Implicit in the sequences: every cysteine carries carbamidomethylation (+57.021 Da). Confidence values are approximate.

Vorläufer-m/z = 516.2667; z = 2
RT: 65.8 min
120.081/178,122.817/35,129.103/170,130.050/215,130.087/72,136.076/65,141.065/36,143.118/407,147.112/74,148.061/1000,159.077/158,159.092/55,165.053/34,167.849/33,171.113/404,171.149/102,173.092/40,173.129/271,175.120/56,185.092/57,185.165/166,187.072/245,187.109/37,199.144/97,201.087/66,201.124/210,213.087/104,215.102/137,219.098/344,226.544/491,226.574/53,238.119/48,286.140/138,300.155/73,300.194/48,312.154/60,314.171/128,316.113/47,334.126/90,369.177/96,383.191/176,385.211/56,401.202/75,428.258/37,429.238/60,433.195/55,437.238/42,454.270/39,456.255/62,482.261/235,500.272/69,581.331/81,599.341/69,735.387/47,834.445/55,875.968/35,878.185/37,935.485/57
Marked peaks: y1 148.061, y2 219.098, y3 334.126, y4 433.195, b2 171.113, b3 300.155, b4 401.202, b5 500.272, b6 599.341, y1-H2O 130.050, y2-H2O 201.087, y3-H2O 316.113, b4-H2O 383.191, b5-H2O 482.261, b6-H2O 581.331, a2 143.118, int. DA-CO 159.077, int. VV-CO 171.149, int. TV-CO 173.129, int. DA 187.072, int. VD-CO 187.109, int. VV 199.144, int. TV 201.124, int. VD 215.102, int. VDA 286.140, int. TVV 300.194, int. VVD 314.171, int. VVDA 385.211, int. ETVV 429.238
Sequences that fit:
* GLETVVVDAE (confident, 99%)
Modified residues: none
Monoisotopic mass: 1030.5183 Da
Intensity explained: 69%
Backbone bonds with an ion: 8 of 9
Neutral mass: 1030.519 Da

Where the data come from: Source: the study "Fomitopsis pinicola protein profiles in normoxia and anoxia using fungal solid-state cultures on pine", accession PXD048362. Sample from Fomitopsis pinicola. Cleaved with trypsin. Mass spectrometer used: Orbitrap Exploris 480.